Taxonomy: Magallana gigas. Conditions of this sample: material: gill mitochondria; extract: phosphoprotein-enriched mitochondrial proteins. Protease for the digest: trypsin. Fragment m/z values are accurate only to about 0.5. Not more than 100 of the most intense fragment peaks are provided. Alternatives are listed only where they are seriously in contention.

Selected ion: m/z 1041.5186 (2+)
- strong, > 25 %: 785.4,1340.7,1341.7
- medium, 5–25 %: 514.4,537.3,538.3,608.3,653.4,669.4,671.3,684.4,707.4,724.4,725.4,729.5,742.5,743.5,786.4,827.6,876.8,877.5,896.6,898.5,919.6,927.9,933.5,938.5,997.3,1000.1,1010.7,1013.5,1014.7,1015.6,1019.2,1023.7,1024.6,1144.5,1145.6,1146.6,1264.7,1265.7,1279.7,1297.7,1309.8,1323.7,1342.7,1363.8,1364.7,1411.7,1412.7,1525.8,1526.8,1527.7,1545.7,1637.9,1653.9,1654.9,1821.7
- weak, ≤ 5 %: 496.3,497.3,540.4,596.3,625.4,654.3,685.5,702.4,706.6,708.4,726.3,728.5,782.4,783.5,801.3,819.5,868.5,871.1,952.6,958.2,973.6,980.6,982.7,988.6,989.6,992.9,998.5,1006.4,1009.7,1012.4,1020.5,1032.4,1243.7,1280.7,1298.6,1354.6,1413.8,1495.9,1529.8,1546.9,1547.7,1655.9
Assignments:
  537.3 y4
  684.4 y5 +F
  785.4 y6 +T
  898.5 y7 +I
  1013.5 y8 +D
  1144.5 y9 +M
  1243.7 y10 +V
  1340.7 y11 +P
  1411.7 y12 +A
  1525.8 y13 +N
  1653.9 y14 +Q
  827.6 y14^2+
  742.5 b7
  938.5 b9 +PV
  1297.7 b12 +MDI
  1545.7 b14 +TF
  1323.7 y11-NH3
  540.4 b5-NH3
  653.4 b6-H2O
  724.4 b7-H2O
  1279.7 b12-H2O
  538.3 y4 M+1
  685.5 y5 M+1
  743.5 b7 M+1
  786.4 y6 M+1
  1014.7 y8 M+1
  1145.6 y9 M+1
  1298.6 b12 M+1
  1341.7 y11 M+1
  1412.7 y12 M+1
  1526.8 y13 M+1
  1654.9 y14 M+1
Assignment: EVTVQNAPVMDITFSQFR
P(correct): 99%
Also possible: none
PTMs: none | Molecular formula: C92H144N24O29S | Precursor mass error: -1.2 ppm | Matched intensity: 55% | Bond coverage: 11 of 17 | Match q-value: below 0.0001